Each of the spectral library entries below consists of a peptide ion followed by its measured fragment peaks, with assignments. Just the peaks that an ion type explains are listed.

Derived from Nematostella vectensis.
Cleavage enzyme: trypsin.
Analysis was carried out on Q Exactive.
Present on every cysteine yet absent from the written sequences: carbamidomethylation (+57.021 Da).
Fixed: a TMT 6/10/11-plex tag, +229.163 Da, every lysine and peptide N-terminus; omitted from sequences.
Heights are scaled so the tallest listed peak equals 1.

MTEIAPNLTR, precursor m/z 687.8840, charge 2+
[112.087,0.08] <imm. R-NH3>
[157.108,0.04] <y1-H2O>
[158.092,0.10] <y1-NH3>
[175.118,0.73] <y1>
[184.108,0.04] <internal PN-CO>
[212.102,0.29] <internal PN>
[215.139,0.04] <internal LT>
[230.169,1.00] <cleaved tag>
[259.139,0.10] <y2-NH3>
[276.166,0.07] <y2>
[283.139,0.04] <internal APN>
[325.186,0.13] <internal PNL>
[333.215,0.21] <a1>
[361.209,0.34] <b1>
[372.224,0.04] <y3-NH3>
[389.249,0.06] <y3>
[426.234,0.06] <internal PNLT>
[434.262,0.05] <a2>
[462.257,0.10] <b2>
[486.266,0.04] <y4-NH3>
[563.304,0.08] <a3>
[573.284,0.04] <b3-H2O>
[583.318,0.18] <y5-NH3>
[591.299,0.52] <b3>
[600.344,0.19] <y5>
[654.354,0.05] <y6-NH3>
[671.382,0.20] <y6>
[676.387,0.06] <a4>
[704.382,0.44] <b4>
[747.424,0.05] <a5>
[775.419,0.74] <b5>
[784.464,0.28] <y7>
[913.507,0.16] <y8>
[958.517,0.04] <a7>
[986.514,0.26] <b7>
[1014.554,0.44] <y9>
[1099.599,0.05] <b8>
ID confidence: 0.99

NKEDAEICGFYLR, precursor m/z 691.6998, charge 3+
[112.087,0.06] <imm. R-NH3>
[120.080,0.27] <imm. F>
[133.043,0.07] <imm. C(cam)>
[136.075,0.37] <imm. Y>
[158.092,0.10] <y1-NH3>
[175.118,0.74] <y1>
[218.058,0.04] <internal CG>
[230.169,0.45] <cleaved tag>
[271.175,0.10] <y2-NH3>
[288.202,0.04] <y2>
[344.211,0.08] <b1>
[365.126,0.07] <internal CGF>
[434.238,0.05] <y3-NH3>
[655.353,0.11] <y5>
[673.473,0.10] <a2>
[685.693,0.04] <parent-H2O(3+)>
[701.469,0.05] <b2>
[802.516,0.08] <a3>
[815.383,0.16] <y6>
[830.511,0.12] <b3>
[945.537,1.00] <b4>
[1016.573,0.13] <b5>
[1057.508,0.04] <y8>
[1117.620,0.19] <a6>
[1128.546,0.32] <y9>
[1145.615,0.53] <b6>
[1230.707,0.05] <a7>
[1243.573,0.06] <y10>
[1258.699,0.16] <b7>
[1390.732,0.05] <a8>
[1418.728,0.12] <b8>
[1475.749,0.36] <b9>
[1594.824,0.13] <a10>
[1622.817,0.15] <b10>
[1785.883,0.04] <b11>
ID confidence: 0.99

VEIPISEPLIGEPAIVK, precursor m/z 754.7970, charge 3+
[102.055,0.15] <imm. E>
[141.102,0.14] <internal PA-CO>
[169.097,0.37] <internal PA>
[183.149,0.39] <internal IP-CO>
[187.071,0.03] <internal GE>
[199.071,0.08] <internal SE-H2O>
[211.143,0.36] <internal IP>
[217.081,0.06] <internal SE>
[227.102,0.02] <internal EP>
[230.169,0.19] <cleaved tag>
[282.180,0.14] <internal PAI>
[284.123,0.03] <internal GEP>
[300.154,0.05] <internal IGE>
[301.243,0.03] <a1>
[314.134,0.05] <internal SEP>
[324.227,0.07] <internal IPI>
[329.237,0.07] <b1>
[355.160,0.03] <internal GEPA>
[376.274,0.51] <y1>
[381.249,0.06] <internal PLIG>
[397.206,0.02] <internal IGEP>
[427.217,0.04] <internal PISE>
[430.284,0.02] <a2>
[458.280,0.35] <b2>
[475.343,0.56] <y2>
[510.291,0.05] <internal PLIGE>
[543.369,0.09] <a3>
[571.363,0.80] <b3>
[588.426,0.26] <y3>
[659.463,0.15] <y4>
[668.415,0.29] <b4>
[756.515,1.00] <y5>
[781.499,0.35] <b5>
[850.520,0.21] <b6-H2O>
[867.547,0.02] <y6-H2O>
[868.531,0.16] <b6>
[885.557,0.05] <y6>
[924.571,0.02] <y7-H2O>
[942.578,0.26] <y7>
[969.578,0.05] <a7>
[979.562,0.22] <b7-H2O>
[997.573,0.66] <b7>
[1055.664,0.06] <y8>
[1094.626,0.05] <b8>
[1179.716,0.03] <a9>
[1207.709,0.10] <b9>
[1265.800,0.02] <y10>
ID confidence: 0.99

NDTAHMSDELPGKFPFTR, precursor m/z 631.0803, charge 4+
[102.055,0.03] <imm. E>
[104.053,0.06] <imm. M>
[110.071,1.00] <imm. H>
[120.081,0.05] <imm. F>
[175.118,0.12] <y1>
[203.065,0.04] <internal SD>
[230.169,0.12] <cleaved tag>
[269.106,0.04] <internal HM>
[332.108,0.06] <internal SDE>
[334.106,0.02] <internal MSD>
[344.211,0.02] <b1>
[463.148,0.02] <internal MSDE>
[503.258,0.02] <y4-NH3>
[512.338,0.02] <internal PGK>
[520.285,0.05] <y4>
[542.277,0.03] <b3-H2O>
[560.286,0.13] <b3>
[613.313,0.03] <b4-H2O>
[659.404,0.02] <internal PGKF>
[667.354,0.02] <y5>
[740.386,0.13] <a5>
[768.381,0.25] <b5>
[899.420,0.03] <b6>
[986.452,0.03] <b7>
[1081.628,0.02] <y7>
[1083.472,0.02] <b8-H2O>
[1101.480,0.10] <b8>
[1161.657,0.04] <y8-NH3>
[1178.684,0.36] <y8>
[1202.526,0.03] <a9>
[1230.521,0.08] <b9>
[1291.767,0.09] <y9>
[1420.810,0.09] <y10>
[1535.834,0.03] <y11>
[1622.868,0.22] <y12>
[1753.909,0.12] <y13>
ID confidence: 0.99

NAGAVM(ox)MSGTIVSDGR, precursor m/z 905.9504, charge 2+
[112.087,0.05] <imm. R-NH3>
[158.092,0.06] <y1-NH3>
[175.118,0.14] <y1>
[215.113,0.07] <y2-NH3>
[230.169,0.48] <cleaved tag>
[232.140,1.00] <y2>
[316.217,0.11] <a1>
[344.212,0.30] <b1>
[347.166,0.04] <y3>
[387.254,0.11] <a2>
[415.249,0.18] <b2>
[434.198,0.06] <y4>
[472.270,0.15] <b3>
[515.312,0.09] <a4>
[533.267,0.06] <y5>
[543.307,0.30] <b4>
[614.380,0.26] <a5>
[642.375,0.24] <b5>
[725.410,0.11] <b6-CH4SO>
[789.410,0.04] <b6>
[804.417,0.07] <y8>
[856.452,0.06] <b7-CH4SO>
[891.449,0.08] <y9>
[943.480,0.05] <b8-CH4SO>
[1022.489,0.10] <y10>
[1101.553,0.06] <b10-CH4SO>
[1105.528,0.21] <y11-CH4SO>
[1204.595,0.10] <y12-CH4SO>
[1214.640,0.04] <b11-CH4SO>
[1275.637,0.04] <y13-CH4SO>
[1313.700,0.04] <b12-CH4SO>
[1332.652,0.20] <y14-CH4SO>
[1403.691,0.14] <y15-CH4SO>
[1515.762,0.15] <b14-CH4SO>
ID confidence: 0.99

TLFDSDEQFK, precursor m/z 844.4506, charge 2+
[120.081,0.10] <imm. F>
[230.169,1.00] <cleaved tag>
[303.222,0.13] <a1>
[331.216,0.39] <b1>
[376.274,0.45] <y1>
[416.306,0.10] <a2>
[426.290,0.04] <b2-H2O>
[444.300,0.27] <b2>
[523.342,0.22] <y2>
[563.373,0.05] <a3>
[591.368,0.15] <b3>
[634.370,0.04] <y3-NH3>
[651.399,0.15] <y3>
[706.394,0.45] <b4>
[762.432,0.05] <y4-H2O>
[780.442,0.27] <y4>
[793.423,0.05] <b5>
[895.469,0.06] <y5>
[908.453,0.31] <b6>
[982.501,0.31] <y6>
[1009.499,0.04] <a7>
[1037.495,0.14] <b7>
[1097.527,0.13] <y7>
[1137.565,0.04] <a8>
[1165.555,0.14] <b8>
[1244.595,0.16] <y8>
[1312.614,0.07] <b9>
[1357.677,0.14] <y9>
ID confidence: 0.99